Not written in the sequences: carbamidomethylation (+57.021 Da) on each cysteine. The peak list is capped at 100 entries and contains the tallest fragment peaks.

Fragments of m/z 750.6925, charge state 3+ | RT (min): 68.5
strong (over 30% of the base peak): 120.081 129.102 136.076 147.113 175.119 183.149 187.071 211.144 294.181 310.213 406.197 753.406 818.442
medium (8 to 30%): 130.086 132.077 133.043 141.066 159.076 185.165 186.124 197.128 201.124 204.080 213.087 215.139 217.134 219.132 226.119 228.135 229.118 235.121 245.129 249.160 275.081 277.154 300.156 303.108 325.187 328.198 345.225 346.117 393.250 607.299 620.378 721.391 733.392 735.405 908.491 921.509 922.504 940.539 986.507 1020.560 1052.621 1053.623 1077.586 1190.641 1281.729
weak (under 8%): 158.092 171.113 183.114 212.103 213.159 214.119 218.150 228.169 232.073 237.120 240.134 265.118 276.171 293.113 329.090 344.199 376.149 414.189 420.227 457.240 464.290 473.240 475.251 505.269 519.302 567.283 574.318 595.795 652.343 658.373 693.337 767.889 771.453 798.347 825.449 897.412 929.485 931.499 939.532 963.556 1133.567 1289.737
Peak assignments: 147.113 -> y1 +K | 294.181 -> y2 +F | 393.250 -> y3 +V | 197.128 -> y3++ | 464.290 -> y4 +A | 620.378 -> y6 +GV | 735.405 -> y7 +N[Deamidated] | 929.485 -> y9 +GH | 986.507 -> y10 +G | 1133.567 -> y11 +F | 595.795 -> y12++ +G | 652.343 -> y13++ +L | 767.889 -> y16++ +SGS | 187.071 -> b2 +GE | 300.156 -> b3 +I | 129.102 -> y1-H2O | 130.086 -> y1-NH3 | 276.171 -> y2-H2O | 277.154 -> y2-NH3 | 159.076 -> a2 | 228.135 -> int GVA | 346.117 -> int NCA | 120.081 -> imm. F | 133.043 -> imm. C(cam)
Putative peptide: GEINCAASGSLGFGGHN[Deamidated]GVAVFK
ID confidence: 99%
Alternatives: nothing close
Calculated monoisotopic mass: 2249.0535 Da
Share of listed intensity explained: 31%
Taxon: Treponema denticola
Neutral mass: 2249.056 Da
Order taken from the database: G1-E2, N4-A7, S8-S10, G15-H16, G18-V19

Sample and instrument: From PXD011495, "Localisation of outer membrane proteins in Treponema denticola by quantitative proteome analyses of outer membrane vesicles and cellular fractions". Species sampled: Treponema denticola ATCC 35405. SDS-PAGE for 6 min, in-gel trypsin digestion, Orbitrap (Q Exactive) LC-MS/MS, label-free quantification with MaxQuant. Conditions of this sample: strain: ATCC 35405. The peptides result from digestion with trypsin. Recorded on Q Exactive.